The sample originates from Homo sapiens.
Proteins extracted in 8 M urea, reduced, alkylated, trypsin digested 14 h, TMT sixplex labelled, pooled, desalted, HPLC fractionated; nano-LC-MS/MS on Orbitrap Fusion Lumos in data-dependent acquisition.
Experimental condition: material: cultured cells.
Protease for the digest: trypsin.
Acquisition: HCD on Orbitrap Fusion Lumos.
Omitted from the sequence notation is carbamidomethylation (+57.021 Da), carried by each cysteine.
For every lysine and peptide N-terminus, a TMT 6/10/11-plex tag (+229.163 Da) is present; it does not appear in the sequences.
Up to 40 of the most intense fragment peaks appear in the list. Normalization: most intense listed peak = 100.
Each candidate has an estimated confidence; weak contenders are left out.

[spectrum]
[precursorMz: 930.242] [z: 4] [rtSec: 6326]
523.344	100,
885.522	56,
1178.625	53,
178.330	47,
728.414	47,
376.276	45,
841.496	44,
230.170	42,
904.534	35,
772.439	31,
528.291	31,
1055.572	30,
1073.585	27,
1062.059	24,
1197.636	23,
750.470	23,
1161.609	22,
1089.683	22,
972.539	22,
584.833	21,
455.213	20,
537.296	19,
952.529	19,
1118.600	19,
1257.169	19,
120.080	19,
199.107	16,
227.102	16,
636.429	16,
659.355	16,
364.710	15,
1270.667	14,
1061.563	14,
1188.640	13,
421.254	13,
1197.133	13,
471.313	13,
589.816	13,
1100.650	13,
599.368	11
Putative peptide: LQQELMTLMMSGDKGISAFPESDNLFK
Confidence: very high, 99%
Modified residues: only the fixed ones
Chemical formula: C156[13C]12H272N35[15N]3O49S3
Calculated monoisotopic mass: 3716.9436 Da
Matched intensity: 63%
Residues the ladder does not order: L1-Q2, L8-G15, I16-S17, P20-E21, S22-D23
Fragment assignments: imm(F) 120.080; internal PE-CO 199.107; internal PE 227.102; cleaved tag 230.170; y1 376.276; b2 471.313; y2 523.344; y8²⁺ 589.816; b3 599.368; y3 636.429; b4 728.414; y4 750.470; b5 841.496; y6 952.529; b6 972.539; b7-H2O 1055.572; b15²⁺ 1061.563; b15²⁺+i 1062.059; b7 1073.585; b17²⁺ 1161.609; y8 1178.625; b18²⁺ 1197.133; b18²⁺+i 1197.636; b19²⁺ 1270.667